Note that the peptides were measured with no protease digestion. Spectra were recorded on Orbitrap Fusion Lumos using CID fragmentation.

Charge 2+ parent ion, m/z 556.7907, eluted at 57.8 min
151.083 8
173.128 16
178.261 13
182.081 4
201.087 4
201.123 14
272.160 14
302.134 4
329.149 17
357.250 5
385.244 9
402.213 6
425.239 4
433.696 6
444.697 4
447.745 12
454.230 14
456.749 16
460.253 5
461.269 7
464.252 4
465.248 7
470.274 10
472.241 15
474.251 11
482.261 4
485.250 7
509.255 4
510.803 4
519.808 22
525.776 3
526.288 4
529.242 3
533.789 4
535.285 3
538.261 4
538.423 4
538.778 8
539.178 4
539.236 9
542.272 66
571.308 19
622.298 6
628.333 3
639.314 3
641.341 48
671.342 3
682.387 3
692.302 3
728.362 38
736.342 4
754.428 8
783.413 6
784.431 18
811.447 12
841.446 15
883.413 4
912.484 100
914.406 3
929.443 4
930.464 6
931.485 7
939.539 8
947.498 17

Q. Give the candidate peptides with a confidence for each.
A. AETGLVGRYF
P(correct): 0.99
Could also be: none

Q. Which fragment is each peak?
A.
b2: 201.09
b3: 302.13
y2: 329.15
y8-H2O++: 447.75
b5-H2O: 454.23
y8++: 456.75
b9-H2O++: 465.25
b5: 472.24
b9++: 474.25
y3: 485.25
y4: 542.27
b6: 571.31
b7: 628.33
y5: 641.34
y6: 754.43
b8: 784.43
y7: 811.45
b9-NH3: 930.46
b9: 947.50
Further peaks fit a co-eluting peptide: TVAIGDVYFK, 2+, precursor 556.80. Ions: b2 201.12, b3 272.16, b4 385.24, y5 671.34, y6 728.36, y7 841.45, y8 912.48